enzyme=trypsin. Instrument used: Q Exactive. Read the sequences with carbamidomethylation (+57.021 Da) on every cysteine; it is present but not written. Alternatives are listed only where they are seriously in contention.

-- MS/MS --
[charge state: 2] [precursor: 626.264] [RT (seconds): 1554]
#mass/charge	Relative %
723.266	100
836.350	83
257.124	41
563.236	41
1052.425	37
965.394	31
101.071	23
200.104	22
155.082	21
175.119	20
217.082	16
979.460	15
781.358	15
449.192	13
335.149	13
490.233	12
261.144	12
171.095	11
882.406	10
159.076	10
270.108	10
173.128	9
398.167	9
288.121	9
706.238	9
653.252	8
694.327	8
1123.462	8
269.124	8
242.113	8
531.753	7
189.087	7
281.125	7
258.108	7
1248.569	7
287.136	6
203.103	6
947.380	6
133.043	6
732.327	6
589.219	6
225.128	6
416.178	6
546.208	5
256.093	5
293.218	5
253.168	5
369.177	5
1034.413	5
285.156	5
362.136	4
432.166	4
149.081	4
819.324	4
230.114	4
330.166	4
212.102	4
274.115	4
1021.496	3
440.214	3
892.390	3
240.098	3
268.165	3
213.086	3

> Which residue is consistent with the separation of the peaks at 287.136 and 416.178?
Difference 129.042, in line with glutamate (E) (residue mass 129.043).

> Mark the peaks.
y1 175.119
y2 335.149
y3 449.192
y4 563.236
y5 723.266
y5^2 362.136
y6 836.350
y7 965.394
y8 1052.425
y9 1123.462
b3 200.104
b4 287.136
b5 416.178
y3-NH3 432.166
y4-NH3 546.208
y5-NH3 706.238
y6-NH3 819.324
y7-H2O 947.380
y8-H2O 1034.413
b4-H2O 269.124
b5-H2O 398.167
a2 101.071
int AS 159.076
int SE-CO 189.087
int AAS-H2O 212.102
int SE 217.082
int AAS 230.114
int ASE-H2O 270.108
int ASE 288.121
int SEL 330.166
immonium C(cam) 133.043

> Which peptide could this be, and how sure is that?
GAASELCNNCR
Match probability: 99%